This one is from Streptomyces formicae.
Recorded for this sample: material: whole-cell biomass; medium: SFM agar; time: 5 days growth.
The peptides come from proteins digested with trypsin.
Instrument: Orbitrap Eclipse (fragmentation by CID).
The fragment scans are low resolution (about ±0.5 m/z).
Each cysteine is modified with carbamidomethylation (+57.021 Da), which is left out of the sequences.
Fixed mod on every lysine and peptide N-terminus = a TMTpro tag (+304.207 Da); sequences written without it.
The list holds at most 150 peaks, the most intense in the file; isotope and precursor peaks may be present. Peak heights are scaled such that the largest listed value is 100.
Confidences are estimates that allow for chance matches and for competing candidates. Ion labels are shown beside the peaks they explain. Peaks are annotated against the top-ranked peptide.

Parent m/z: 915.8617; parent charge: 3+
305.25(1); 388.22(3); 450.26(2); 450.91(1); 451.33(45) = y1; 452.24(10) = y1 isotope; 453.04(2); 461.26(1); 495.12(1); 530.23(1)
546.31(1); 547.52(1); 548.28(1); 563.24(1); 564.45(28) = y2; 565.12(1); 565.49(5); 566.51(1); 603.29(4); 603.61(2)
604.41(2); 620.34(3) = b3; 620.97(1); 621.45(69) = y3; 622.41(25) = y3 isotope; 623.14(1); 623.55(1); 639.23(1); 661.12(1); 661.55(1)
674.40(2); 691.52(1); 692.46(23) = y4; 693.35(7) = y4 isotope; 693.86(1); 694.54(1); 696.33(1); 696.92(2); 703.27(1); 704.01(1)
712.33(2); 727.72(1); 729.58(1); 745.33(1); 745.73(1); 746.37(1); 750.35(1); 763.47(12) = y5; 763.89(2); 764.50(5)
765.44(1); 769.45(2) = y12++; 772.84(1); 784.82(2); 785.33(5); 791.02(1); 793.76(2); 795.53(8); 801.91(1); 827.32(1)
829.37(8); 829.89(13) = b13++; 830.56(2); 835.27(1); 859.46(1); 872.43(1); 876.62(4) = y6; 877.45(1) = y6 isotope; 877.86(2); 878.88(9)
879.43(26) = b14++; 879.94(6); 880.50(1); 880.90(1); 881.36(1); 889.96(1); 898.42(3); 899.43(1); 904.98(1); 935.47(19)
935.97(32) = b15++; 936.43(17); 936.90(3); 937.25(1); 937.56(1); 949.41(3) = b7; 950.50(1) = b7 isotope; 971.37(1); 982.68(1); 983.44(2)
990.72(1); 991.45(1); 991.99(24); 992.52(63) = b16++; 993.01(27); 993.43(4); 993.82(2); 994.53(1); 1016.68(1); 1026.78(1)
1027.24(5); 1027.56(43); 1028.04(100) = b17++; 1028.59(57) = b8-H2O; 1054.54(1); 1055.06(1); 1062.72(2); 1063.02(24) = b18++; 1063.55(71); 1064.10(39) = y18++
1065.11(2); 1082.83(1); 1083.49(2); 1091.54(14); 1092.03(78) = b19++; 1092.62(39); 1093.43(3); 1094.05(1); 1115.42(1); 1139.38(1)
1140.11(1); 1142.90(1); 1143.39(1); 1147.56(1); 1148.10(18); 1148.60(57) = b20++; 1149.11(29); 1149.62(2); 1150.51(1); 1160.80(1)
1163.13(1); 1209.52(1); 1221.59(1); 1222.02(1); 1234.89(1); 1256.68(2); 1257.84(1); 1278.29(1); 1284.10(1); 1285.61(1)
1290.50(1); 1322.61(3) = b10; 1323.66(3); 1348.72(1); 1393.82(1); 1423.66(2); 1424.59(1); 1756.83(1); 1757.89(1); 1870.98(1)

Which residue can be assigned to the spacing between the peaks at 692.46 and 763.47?
The separation is 71.01, consistent with alanine (A) at residue mass 71.04.

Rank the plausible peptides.
1. SIDSGANPYLTYAVLLAAGLK	0.99

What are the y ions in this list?
y1, y2, y3, y4, y5, y6, y12 and y18.